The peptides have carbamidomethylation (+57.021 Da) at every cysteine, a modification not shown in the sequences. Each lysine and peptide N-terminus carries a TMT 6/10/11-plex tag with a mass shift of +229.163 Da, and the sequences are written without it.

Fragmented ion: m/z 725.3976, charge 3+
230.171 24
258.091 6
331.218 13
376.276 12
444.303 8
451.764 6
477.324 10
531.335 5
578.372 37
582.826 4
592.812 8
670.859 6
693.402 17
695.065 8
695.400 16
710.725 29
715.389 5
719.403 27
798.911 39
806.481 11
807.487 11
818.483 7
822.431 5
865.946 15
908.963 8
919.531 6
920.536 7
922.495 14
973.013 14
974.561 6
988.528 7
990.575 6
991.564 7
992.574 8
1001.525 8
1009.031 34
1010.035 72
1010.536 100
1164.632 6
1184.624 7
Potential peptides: no confident match

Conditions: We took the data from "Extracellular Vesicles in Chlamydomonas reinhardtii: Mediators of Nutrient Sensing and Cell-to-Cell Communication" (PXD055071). The sample under study is from Chlamydomonas reinhardtii. Recorded for this sample: material: extracellular vesicles from culture medium. Proteolysis was carried out with trypsin. Acquired on Orbitrap Fusion with HCD.